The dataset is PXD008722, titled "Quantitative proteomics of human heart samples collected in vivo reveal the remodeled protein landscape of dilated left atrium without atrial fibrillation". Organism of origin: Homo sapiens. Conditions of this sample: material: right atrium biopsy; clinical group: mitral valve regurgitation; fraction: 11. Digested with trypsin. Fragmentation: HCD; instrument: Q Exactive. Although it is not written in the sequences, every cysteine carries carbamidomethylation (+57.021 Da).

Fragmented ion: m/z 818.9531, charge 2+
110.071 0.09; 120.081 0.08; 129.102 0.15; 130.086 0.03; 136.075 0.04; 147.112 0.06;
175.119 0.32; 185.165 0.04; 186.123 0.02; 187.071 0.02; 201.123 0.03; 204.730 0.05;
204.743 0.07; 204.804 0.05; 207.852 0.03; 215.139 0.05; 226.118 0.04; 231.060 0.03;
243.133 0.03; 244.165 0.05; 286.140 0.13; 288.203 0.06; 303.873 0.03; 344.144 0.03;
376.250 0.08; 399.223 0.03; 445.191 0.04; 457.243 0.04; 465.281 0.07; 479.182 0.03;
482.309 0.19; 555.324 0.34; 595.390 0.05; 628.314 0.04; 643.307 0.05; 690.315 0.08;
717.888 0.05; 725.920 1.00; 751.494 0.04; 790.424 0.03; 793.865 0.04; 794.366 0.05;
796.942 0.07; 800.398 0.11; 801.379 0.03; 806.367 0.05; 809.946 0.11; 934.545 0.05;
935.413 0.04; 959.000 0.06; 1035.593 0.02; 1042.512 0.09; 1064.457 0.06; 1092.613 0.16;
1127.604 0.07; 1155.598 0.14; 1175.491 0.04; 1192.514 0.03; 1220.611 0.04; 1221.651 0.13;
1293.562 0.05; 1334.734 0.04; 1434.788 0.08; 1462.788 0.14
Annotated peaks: y1 +R = 175.119, y2 +I = 288.203, y4 +PP = 482.309, y5 +L = 595.390, y6 +R = 751.494, y10(2+) = 555.324, y13(2+) +VLE = 725.920, b2 +AD = 187.071, b3 +V = 286.140, b4 +L = 399.223, b10 = 1042.512, b11 +L = 1155.598, b14 +PPI = 1462.788, y4-NH3 = 465.281, y8-NH3 = 934.545, y9-NH3 = 1035.593, y10-NH3 = 1092.613, y11-NH3 = 1221.651, y12-NH3 = 1334.734, a11 = 1127.604, a14 = 1434.788, p-H2O(2+) = 809.946, int. LE-CO = 215.139, int. LE = 243.133
Sequences that fit:
1) ADVLEGTAERLPPIR, 99%
Modifications: none
Elemental formula: C71H121N21O23
Monoisotopic mass: 1635.8944 Da
Error: -1.7 ppm
From protein: Myosin light chain kinase 3 (MYLK3, Q32MK0)
Location: 194-208
Precursor neutral mass: 1635.892 Da
Residues the ladder does not order: A1-D2, G6-E9